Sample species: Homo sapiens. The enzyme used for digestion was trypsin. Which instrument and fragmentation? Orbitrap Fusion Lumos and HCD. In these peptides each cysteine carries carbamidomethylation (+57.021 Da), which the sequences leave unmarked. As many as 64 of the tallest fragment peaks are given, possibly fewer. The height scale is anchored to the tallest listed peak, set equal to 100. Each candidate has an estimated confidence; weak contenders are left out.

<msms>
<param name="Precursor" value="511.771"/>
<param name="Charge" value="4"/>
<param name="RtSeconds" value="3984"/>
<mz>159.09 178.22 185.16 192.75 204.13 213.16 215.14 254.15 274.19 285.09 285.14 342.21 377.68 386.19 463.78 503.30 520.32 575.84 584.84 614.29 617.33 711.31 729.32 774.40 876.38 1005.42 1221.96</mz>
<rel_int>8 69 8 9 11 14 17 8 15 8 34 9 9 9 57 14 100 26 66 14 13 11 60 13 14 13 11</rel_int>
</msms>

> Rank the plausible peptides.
{"HFTIDDFEIGRPLGK(gg)GK": "firm, 99%"}

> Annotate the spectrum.
204.13 is y2; 463.78 is y8++; 520.32 is y9++; 584.84 is y10++; 285.14 is b2; 386.19 is b3; 614.29 is b5; 729.32 is b6; 1005.42 is b8; 575.84 is y10-H2O++; 711.31 is b6-H2O; 215.14 is int TI

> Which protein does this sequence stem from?
Aurora kinase B (AURKB, Q96GD4), residues 71 to 87.

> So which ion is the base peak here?
The identity of the m/z 520.32 peak is y9++: the last 9 residues (IGRPLGKGK), charge 2+.